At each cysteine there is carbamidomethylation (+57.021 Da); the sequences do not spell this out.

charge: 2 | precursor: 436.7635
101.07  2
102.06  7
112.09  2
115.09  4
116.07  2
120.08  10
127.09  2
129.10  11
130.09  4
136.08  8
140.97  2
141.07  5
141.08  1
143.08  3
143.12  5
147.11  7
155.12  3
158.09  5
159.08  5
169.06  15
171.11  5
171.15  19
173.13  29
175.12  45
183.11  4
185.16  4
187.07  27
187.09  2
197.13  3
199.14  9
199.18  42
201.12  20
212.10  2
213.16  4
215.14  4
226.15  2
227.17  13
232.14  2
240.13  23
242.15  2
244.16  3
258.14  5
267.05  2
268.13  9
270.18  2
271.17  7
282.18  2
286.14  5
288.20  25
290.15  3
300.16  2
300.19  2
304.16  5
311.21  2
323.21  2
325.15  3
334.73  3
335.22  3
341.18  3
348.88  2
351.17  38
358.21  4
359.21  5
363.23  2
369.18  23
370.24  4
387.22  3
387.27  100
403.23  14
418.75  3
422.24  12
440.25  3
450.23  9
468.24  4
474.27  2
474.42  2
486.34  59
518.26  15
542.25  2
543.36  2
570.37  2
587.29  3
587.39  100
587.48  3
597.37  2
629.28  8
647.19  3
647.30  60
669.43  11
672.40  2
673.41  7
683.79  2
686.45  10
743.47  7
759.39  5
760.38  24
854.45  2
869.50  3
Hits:
1. EGVTVVLR	firm
PTMs: none | Elemental formula: C38H69N11O12 | Monoisotopic mass: 871.5127 Da | Order not fixed by the main ion series: none
Fragment assignments:
* 102.06 = a1
* 112.09 = imm(R-NH3)
* 158.09 = y1-NH3
* 159.08 = a2
* 169.06 = b2-H2O
* 171.15 = VV-CO internal
* 173.13 = VT-CO internal
* 175.12 = y1
* 183.11 = VT-H2O internal
* 185.16 = VL-CO internal
* 187.07 = b2
* 199.14 = VV internal
* 201.12 = VT internal
* 213.16 = VL internal
* 258.14 = a3
* 268.13 = b3-H2O
* 271.17 = y2-NH3
* 282.18 = VTV-H2O internal
* 286.14 = b3
* 288.20 = y2
* 300.19 = VTV internal
* 334.73 = y6-H2O++
* 335.22 = y6-NH3++
* 363.23 = y7-H2O++
* 369.18 = b4-H2O
* 370.24 = y3-NH3
* 387.27 = y3
* 468.24 = b5-H2O
* 486.34 = y4
* 587.39 = y5
* 669.43 = y6-NH3
* 686.45 = y6
* 743.47 = y7

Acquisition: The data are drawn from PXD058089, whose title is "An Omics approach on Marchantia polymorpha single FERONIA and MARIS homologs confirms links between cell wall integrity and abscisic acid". The sample was taken from Marchantia polymorpha. Conditions of this sample: run type: fraction series; material: thallus with rhizoids; pooled conditions: Tak-1, Tak-2, Mpfer-1, Mpmri-1; extract: strong cation exchange fractionation; fraction: SCX fraction 6. Peptides were produced with trypsin as the protease. Fragmentation was carried out by HCD, with Q Exactive Plus as the instrument.